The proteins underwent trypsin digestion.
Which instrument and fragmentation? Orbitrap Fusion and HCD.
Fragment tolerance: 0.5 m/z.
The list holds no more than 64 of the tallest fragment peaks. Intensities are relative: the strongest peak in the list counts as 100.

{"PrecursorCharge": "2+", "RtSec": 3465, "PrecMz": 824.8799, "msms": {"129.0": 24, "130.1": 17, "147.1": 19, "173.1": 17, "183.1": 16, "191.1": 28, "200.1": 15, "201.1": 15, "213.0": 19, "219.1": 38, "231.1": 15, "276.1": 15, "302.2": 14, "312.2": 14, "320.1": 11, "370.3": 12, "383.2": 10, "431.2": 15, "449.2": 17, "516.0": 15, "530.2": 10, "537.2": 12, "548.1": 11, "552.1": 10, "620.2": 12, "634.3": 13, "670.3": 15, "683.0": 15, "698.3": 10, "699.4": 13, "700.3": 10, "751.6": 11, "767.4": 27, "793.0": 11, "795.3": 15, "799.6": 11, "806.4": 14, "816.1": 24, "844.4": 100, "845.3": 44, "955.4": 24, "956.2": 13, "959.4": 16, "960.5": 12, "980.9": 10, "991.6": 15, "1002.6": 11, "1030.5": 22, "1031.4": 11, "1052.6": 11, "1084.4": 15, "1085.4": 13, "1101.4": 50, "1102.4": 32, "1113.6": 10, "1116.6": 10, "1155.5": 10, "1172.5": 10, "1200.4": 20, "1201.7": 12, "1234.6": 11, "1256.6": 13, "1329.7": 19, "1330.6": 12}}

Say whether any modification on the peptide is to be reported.
Yes. Reportable: oxidation on M1.

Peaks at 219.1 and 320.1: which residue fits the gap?
The two peaks differ by 101.0; this matches threonine (T), residue mass 101.0.

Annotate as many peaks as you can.
y1-H2O = 129.0; y1 = 147.1; a2 = 191.1; b2 = 219.1; b3-H2O = 302.2; b3 = 320.1; b4-H2O = 431.2; b4 = 449.2; y9++ = 516.0; b5-H2O = 530.2; y5 = 634.3; y14++ = 751.6; precursor-H2O++ = 816.1; y7 = 844.4; y7 isotope = 845.3; y8 = 959.4; y8 isotope = 960.5; y9 = 1030.5; y9 isotope = 1031.4; y10-NH3 = 1084.4; y10 = 1101.4; y10 isotope = 1102.4; y12 = 1329.7; y12 isotope = 1330.6

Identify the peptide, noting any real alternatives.
M(+15.99)ATEVAADPLGDEWK
Certainty: 99%

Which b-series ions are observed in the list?
b2, b3 and b4.